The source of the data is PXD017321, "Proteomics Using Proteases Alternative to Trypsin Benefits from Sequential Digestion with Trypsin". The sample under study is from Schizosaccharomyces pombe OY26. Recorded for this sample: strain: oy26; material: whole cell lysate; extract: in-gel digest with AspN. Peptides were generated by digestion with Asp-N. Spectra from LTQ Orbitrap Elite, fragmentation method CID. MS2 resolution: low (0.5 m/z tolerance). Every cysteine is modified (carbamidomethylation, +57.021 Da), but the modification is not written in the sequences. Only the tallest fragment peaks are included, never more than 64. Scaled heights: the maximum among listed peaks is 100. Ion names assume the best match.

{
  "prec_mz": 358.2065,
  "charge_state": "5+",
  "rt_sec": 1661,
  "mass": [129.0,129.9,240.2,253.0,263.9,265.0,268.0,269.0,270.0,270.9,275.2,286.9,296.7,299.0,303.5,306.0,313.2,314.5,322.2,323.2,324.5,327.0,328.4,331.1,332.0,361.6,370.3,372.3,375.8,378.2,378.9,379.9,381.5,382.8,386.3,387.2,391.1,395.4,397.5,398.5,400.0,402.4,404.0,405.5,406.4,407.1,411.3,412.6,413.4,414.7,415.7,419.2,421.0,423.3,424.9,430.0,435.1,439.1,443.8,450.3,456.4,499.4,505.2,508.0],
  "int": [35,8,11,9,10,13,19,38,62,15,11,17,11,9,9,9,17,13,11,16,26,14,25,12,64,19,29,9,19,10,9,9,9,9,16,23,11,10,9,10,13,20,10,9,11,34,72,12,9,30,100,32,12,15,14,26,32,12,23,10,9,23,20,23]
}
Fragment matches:
* 275.2 = y(2)
* 443.8 = b(7)++
* 508.0 = b(8)++
Rank 1: DRHRSSFKKLQEKK (prob. 99%)
Modifications: none; Theoretical neutral mass: 1785.9962 Da; Organism: Schizosaccharomyces pombe; Order not fixed by the main ion series: D1-F7, K9-E12